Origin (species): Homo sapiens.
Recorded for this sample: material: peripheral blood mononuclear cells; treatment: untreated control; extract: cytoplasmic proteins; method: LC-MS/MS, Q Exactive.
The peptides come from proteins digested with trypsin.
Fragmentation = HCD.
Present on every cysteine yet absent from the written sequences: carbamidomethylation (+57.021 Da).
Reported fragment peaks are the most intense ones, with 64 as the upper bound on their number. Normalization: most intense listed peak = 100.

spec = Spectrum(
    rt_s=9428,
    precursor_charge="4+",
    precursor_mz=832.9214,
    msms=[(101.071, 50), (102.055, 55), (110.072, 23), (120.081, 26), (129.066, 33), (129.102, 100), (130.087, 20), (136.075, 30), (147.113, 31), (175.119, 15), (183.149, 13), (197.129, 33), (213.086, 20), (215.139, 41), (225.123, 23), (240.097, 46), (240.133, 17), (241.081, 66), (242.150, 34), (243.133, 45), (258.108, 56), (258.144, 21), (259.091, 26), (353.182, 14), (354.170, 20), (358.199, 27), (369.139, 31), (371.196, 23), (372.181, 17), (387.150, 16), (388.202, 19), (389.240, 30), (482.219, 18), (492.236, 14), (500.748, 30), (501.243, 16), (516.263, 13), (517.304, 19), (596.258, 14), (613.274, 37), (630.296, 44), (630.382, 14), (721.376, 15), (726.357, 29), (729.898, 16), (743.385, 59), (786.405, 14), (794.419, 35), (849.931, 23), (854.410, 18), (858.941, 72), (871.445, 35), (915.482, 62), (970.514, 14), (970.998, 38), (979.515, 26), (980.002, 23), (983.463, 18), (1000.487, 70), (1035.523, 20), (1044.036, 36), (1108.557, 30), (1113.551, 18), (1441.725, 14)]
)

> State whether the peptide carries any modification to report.
No.

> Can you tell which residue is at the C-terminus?
The residue is lysine (K).

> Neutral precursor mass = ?
3327.656 Da; that is (m/z − 1.00728) times 4.

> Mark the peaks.
- 147.113: y1
- 389.240: y3
- 517.304: y4
- 630.382: y5
- 729.898: y12(2+)
- 794.419: y13(2+)
- 858.941: y14(2+)
- 915.482: y15(2+)
- 979.515: y16(2+)
- 1044.036: y17(2+)
- 1108.557: y18(2+)
- 388.202: b3
- 516.263: b4
- 630.296: b5
- 743.385: b6
- 871.445: b7
- 1000.487: b8
- 500.748: b8(2+)
- 129.102: y1-18
- 130.087: y1-17
- 258.144: y2-18
- 849.931: y14-18(2+)
- 970.514: y16-18(2+)
- 970.998: y16-17(2+)
- 1035.523: y17-17(2+)
- 613.274: b5-17
- 726.357: b6-17
- 854.410: b7-17
- 983.463: b8-17
- 492.236: b8-17(2+)
- 215.139: int. EL-28
- 225.123: int. EL-18
- 240.097: int. QE-18
- 241.081: int. EE-18
- 242.150: int. IQ
- 243.133: int. EL
- 258.108: int. QE
- 259.091: int. EE
- 369.139: int. EEQ-18
- 387.150: int. EEQ
- 101.071: imm. Q
- 102.055: imm. E

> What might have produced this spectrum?
KMQQNIQELEEQLEEEESARQKLQLEK (99%)

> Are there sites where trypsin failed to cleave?
3 in total, after K1, R20 and K22.